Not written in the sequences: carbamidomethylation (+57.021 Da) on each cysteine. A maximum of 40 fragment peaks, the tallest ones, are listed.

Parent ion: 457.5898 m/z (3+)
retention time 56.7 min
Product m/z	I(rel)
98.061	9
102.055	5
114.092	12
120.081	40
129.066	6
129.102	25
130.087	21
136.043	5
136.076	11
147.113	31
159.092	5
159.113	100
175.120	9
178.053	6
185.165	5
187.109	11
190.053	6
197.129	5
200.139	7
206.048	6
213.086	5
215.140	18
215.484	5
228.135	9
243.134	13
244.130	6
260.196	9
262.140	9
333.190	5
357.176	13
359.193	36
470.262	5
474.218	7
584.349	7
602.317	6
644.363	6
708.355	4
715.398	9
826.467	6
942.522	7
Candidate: SVLENLIKDPDK
ID confidence: confident
Could also be: -
Chemical formula: C60H103N15O21
Monoisotopic mass: 1369.7453 Da
Intensity explained: 67%
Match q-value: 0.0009
Protein match: Unconventional myosin-Vb (MYO5B, Q9ULV0)
Residues: 727-738
Protein's organism: Homo sapiens
Neutral mass: 1369.748 Da
Identified fragments:
* 102.055 = imm. E
* 129.102 = y1-H2O
* 130.087 = y1-NH3
* 147.113 = y1
* 159.113 = a2
* 187.109 = b2
* 200.139 = int NL-CO
* 213.086 = int DP
* 215.140 = int LE-CO
* 228.135 = int NL
* 243.134 = int LE
* 244.130 = y2-H2O
* 262.140 = y2
* 357.176 = int LEN
* 359.193 = y3
* 470.262 = int LENL
* 474.218 = y4
* 602.317 = y5
* 715.398 = y6
* 942.522 = y8

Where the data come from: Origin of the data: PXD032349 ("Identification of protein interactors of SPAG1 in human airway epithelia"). The sample analysed here came from Homo sapiens. Enzyme used for proteolysis: trypsin. Setup: Q Exactive HF, HCD.